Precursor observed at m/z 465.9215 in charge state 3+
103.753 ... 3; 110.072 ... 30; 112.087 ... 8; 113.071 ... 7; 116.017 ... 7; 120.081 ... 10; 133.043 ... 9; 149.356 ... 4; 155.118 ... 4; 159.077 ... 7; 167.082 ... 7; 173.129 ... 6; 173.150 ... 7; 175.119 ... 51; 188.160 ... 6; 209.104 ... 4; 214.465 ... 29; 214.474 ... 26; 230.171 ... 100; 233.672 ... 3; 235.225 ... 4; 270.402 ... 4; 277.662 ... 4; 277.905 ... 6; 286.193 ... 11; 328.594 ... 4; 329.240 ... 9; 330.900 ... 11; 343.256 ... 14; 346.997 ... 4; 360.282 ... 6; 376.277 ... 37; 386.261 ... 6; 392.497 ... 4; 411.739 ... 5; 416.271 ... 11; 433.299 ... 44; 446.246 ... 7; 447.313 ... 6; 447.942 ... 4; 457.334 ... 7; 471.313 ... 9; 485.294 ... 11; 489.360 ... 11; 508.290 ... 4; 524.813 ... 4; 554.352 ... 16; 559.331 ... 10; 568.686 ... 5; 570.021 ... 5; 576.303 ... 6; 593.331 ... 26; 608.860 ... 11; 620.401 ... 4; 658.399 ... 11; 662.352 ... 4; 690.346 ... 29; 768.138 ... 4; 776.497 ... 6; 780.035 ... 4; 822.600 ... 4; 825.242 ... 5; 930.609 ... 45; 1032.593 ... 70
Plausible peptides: {"(tmt)-VSC(cam)NIC(cam)GK(tmt)": "99%"}
PTMs: a TMT 6/10/11-plex tag on the N-terminus, carbamidomethylation on C3, carbamidomethylation on C6 and a TMT 6/10/11-plex tag on K8; Molecular formula: C52[13C]8H104N14[15N]2O17S2; Precursor mass error: +0.8 ppm; Share of listed intensity explained: 33%; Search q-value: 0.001; Source protein: Vascular endothelial zinc finger 1 (VEZF1, Q14119); Location: 287-294; Protein's organism: Homo sapiens; Neutral mass: 1394.743 Da
Annotation:
imm(C(cam)) 133.04
whole tag 230.17
b1 329.24
y1 376.28
b2 416.27
y2 433.30
b3 576.30
y3 593.33
a4 662.35
b4 690.35

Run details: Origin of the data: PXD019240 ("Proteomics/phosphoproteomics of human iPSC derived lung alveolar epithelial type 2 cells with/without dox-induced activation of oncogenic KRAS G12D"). Organism of origin: Homo sapiens. The sample: strain: iPSC line with NKX2-1 GFP and SFTPC tdTomato reporters; material: iPSC-derived alveolar epithelial type 2 cells; genotype: doxycycline-inducible KRAS G12D in AAVS1; extract: whole proteome; tmt mix: doxycycline vs vehicle. Proteins were proteolysed with trypsin. Measurements were performed with Q Exactive HF-X as the instrument. Processing: isotope clusters collapsed and converted to charge 1; other peaks left as measured.